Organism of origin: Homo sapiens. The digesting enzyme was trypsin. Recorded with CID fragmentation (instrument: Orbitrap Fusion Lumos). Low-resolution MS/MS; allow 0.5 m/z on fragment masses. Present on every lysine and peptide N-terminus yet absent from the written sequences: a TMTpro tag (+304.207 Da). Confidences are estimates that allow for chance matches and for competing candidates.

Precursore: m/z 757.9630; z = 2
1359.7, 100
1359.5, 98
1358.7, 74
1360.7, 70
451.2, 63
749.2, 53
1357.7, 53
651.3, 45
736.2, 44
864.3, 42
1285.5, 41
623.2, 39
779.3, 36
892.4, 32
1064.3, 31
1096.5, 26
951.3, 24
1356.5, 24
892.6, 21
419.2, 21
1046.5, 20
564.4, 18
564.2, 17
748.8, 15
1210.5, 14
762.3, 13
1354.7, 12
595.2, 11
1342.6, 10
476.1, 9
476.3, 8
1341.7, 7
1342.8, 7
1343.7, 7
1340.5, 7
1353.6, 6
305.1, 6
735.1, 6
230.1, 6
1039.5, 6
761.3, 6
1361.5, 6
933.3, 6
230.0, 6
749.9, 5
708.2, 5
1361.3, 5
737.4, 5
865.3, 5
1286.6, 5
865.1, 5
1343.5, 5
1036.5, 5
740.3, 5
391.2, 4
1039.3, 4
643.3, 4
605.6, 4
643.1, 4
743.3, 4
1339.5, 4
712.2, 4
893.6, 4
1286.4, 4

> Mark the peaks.
451.2,y1
564.4,y2
651.3,y3
779.3,y4
892.4,y5
1039.5,y6
1096.5,y7
419.2,b1
476.1,b2
623.2,b3
736.2,b4
864.3,b5
951.3,b6
1064.3,b7
761.3,y4-H2O
762.3,y4-NH3
933.3,b6-H2O
1046.5,b7-H2O
391.2,a1
595.2,a3
708.2,a4
1036.5,a7
749.2,parent-H2O++
865.1,b5 isotope

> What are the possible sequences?
  NGFIQSLK	0.99

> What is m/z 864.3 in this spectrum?
Peak at m/z 864.3, assigned b5: the first 5 residues (NGFIQ), charge 1+.

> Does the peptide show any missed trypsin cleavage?
No.

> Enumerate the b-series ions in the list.
b1, b2, b3, b4, b5, b6 and b7.